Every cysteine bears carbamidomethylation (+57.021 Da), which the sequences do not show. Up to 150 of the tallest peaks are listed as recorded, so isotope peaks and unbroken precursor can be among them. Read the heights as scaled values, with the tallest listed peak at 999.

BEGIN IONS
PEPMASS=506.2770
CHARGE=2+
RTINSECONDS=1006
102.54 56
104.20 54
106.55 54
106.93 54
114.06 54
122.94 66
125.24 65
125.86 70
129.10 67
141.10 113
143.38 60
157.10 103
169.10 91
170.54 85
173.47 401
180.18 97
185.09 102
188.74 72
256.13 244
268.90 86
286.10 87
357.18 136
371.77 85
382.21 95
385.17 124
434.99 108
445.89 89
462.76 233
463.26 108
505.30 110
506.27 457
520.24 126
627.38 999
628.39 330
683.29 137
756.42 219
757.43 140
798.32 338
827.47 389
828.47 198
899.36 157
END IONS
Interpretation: SPAEPAAAAVK
Conf.: 90%
Other possibilities: none
Elemental formula: C44H74N12O15; Calculated mass: 1010.5397 Da; Error: -0.2 ppm; Bond coverage: 4 of 10; Protein match: RNA polymerase I upstream activation factor complex subunit Spp27 (spp27, B6K125); Measured neutral mass: 1010.539 Da; Order not fixed by the main ion series: P5-K11
Fragment assignments: y7 at 627.38, y8 at 756.42, y9 at 827.47, y10^2 at 462.76, b2 at 185.09, b3 at 256.13, b4 at 385.17, y1-18 at 129.10, a2 at 157.10, prec^2 at 506.27, PA-28 internal at 141.10, PA internal at 169.10, PAAAA internal at 382.21, y10^2 M+1 at 463.26, y7 M+1 at 628.39, y8 M+1 at 757.43, y9 M+1 at 828.47

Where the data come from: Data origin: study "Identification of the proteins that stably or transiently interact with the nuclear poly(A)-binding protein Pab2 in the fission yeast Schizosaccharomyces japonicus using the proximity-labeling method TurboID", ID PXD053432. Sampled organism(s): Schizosaccharomyces japonicus. The study asks which proteins stably or transiently associate with the nuclear poly(A)-binding protein Pab2 in fission yeast Schizosaccharomyces japonicus, as part of work on Pab2's role in centromeric heterochromatin. Biotinylated proteins from a strain expressing Pab2-TurboID were compared with those from the untagged parental strain. Protease: trypsin. Recorded with HCD fragmentation (instrument: Orbitrap Fusion).